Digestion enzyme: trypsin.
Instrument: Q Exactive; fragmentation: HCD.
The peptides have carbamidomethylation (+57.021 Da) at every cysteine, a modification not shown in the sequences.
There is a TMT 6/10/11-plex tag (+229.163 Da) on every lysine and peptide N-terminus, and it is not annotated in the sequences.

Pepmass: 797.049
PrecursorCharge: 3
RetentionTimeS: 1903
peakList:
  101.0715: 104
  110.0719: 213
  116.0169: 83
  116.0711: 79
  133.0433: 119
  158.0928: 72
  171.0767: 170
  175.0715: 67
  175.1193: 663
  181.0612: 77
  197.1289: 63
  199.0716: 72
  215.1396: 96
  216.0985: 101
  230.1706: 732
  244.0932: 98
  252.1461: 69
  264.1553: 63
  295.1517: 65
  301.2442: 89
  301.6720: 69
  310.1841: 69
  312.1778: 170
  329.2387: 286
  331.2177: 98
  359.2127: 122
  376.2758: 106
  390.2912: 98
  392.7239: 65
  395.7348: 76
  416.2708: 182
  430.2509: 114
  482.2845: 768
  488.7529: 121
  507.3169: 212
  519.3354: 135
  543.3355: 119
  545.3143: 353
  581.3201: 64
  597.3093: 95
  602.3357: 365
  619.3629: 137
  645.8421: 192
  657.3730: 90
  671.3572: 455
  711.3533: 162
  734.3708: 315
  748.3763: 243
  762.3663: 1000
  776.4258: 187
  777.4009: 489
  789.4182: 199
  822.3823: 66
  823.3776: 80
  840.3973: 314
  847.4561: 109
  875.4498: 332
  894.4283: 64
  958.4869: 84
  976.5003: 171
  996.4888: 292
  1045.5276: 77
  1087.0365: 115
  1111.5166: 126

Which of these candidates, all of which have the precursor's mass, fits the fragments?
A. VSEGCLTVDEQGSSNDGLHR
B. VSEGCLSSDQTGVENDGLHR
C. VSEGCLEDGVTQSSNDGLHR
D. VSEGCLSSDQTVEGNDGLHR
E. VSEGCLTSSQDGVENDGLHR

Final answer: E, VSEGCLTSSQDGVENDGLHR. b and y ions matched to peaks: 12 for A, 13 for B, 11 for C, 12 for D and 15 for E.

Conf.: 99%
Identified fragments:
- y1, 175.1193
- y2, 312.1778
- y4, 482.2845
- y5, 597.3093
- y6, 711.3533
- y7, 840.3973
- y9, 996.4888
- y10, 1111.5166
- b1, 329.2387
- b2, 416.2708
- b3, 545.3143
- b4, 602.3357
- b5, 762.3663
- b6, 875.4498
- b7, 976.5003
- y1-NH3, 158.0928
- y2-NH3, 295.1517
- y7-H2O, 822.3823
- y7-NH3, 823.3776
- b7-H2O, 958.4869
- b8-H2O, 1045.5276
- a1, 301.2442
- a5, 734.3708
- a6, 847.4561
- SS internal, 175.0715
- LT-H2O internal, 197.1289
- LT internal, 215.1396
- SQ internal, 216.0985
- QD internal, 244.0932
- Imm-Q, 101.0715
- Imm-H, 110.0719
- Imm-C(cam), 133.0433
- cleaved tag, 230.1706